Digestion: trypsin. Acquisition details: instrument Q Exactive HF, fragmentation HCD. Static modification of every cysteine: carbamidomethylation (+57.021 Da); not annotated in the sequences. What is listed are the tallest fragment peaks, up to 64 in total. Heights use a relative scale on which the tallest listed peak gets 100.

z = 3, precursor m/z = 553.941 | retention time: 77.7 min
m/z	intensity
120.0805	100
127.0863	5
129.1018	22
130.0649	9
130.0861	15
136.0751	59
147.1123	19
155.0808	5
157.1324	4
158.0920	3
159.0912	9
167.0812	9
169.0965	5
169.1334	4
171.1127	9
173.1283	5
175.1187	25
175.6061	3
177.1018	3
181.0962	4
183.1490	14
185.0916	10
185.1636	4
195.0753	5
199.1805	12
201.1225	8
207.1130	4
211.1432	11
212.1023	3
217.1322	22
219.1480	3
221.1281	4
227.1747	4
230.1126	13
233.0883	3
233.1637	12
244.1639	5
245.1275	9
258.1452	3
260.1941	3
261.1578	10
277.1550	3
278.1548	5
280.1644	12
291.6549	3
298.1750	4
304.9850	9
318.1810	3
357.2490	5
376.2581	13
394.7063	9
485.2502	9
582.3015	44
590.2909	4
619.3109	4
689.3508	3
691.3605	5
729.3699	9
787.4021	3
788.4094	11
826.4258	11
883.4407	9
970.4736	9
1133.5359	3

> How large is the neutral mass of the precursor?
The neutral mass is 1658.801 Da, from (m/z − 1.00728) × 3.

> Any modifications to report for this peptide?
No modification to report.

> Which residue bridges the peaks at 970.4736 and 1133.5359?
Spacing 163.0623 -> tyrosine (Y), residue mass 163.0633.

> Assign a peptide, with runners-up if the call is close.
TQPSLYSGPFPFYR
Match confidence: 99%

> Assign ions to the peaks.
ion	m/z
y1	175.1187
y3	485.2502
y4	582.3015
y4(2+)	291.6549
y5	729.3699
y6	826.4258
y7	883.4407
y8	970.4736
y9	1133.5359
b2	230.1126
y1-NH3	158.0920
b2-H2O	212.1023
internal GP-CO	127.0863
internal GP	155.0808
internal PS-H2O	167.0812
internal SL-CO	173.1283
internal PS	185.0916
internal SL	201.1225
internal PF-CO	217.1322
internal PF	245.1275
internal LY	277.1550
internal PSL-H2O	280.1644
internal PSL	298.1750
imm F	120.0805
imm Y	136.0751